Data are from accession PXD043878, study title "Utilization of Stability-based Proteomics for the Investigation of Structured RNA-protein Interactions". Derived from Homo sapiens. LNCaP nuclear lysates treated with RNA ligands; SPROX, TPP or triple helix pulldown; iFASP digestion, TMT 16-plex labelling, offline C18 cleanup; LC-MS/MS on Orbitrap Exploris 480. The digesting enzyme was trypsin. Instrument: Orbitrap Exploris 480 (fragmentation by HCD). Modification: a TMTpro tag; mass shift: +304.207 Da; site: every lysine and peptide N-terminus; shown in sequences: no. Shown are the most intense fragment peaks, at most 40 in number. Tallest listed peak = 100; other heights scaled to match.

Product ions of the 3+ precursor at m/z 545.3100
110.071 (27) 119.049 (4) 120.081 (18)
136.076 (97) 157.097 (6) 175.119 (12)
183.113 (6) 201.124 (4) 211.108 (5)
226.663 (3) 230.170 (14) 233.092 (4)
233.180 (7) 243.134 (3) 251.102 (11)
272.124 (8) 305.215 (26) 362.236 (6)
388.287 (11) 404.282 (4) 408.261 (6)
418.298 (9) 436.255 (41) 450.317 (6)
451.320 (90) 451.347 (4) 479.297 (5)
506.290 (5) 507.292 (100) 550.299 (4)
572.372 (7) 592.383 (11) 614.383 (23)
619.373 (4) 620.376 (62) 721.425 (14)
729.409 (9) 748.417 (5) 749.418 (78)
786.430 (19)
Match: MALEVGDYK (confidence 99%)
Chemical formula: C61[13C]14H122N12[15N]4O21S
Monoisotopic mass: 1632.9042 Da
Precursor error: +2.4 ppm
Explained intensity: 77%
Bond coverage: 8 of 8
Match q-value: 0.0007
What each peak is:
mz,ion
507.292,b2
136.076,imm. Y
451.320,y1
749.418,b4
620.376,b3
436.255,b1
305.215,tag ion
614.383,y2
786.430,y4
721.425,a4
592.383,a3
729.409,y3
272.124,VGD internal
408.261,a1
157.097,VG internal
479.297,a2
243.134,LE internal